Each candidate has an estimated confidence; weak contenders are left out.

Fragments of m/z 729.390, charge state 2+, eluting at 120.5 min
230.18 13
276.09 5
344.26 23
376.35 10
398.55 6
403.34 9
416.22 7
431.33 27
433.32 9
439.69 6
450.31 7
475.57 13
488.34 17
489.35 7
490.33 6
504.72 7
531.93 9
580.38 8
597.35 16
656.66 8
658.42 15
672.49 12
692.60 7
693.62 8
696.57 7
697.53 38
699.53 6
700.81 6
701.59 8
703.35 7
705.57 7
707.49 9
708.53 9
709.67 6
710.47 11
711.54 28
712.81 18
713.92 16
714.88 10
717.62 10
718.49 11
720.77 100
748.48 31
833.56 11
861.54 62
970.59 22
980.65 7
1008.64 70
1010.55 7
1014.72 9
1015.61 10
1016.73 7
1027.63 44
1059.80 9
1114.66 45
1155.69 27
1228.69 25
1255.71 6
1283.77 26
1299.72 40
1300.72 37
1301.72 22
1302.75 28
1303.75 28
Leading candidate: (+229.16)-NSGPYLFFQR, 0.99
Chemical formula: C66[13C]4H101N16[15N]O17
Calculated monoisotopic mass: 1456.7666 Da
Backbone bonds with an ion: 8 of 9
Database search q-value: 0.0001
Protein's organism: Homo sapiens
Ions assigned:
344.26: b1
403.34: a2
431.33: b2
433.32: y3-17
450.31: y3
488.34: b3
489.35: b3 M+1
580.38: y4-17
597.35: y4
710.47: y5
720.77: prec-18(2+)
748.48: b5
833.56: a6
861.54: b6
970.59: y7
980.65: a7
1008.64: b7
1010.55: y8-17
1027.63: y8
1114.66: y9
1155.69: b8
1255.71: a9
1283.77: b9

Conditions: Taxon: Homo sapiens. The sample: run type: fraction series; strain: Jurkat; material: cells; health: T-cell acute lymphoblastic leukemia cell line; time: 4 hours; tmt channels: vehicle (DMSO) x3, ALV1 1 µM, ALV2 1 µM; fraction: 17. Proteins were cut into peptides with trypsin. Fragmentation by CID; spectra measured on Orbitrap Fusion Lumos. Fragment masses are of low resolution, good to about 0.5 m/z.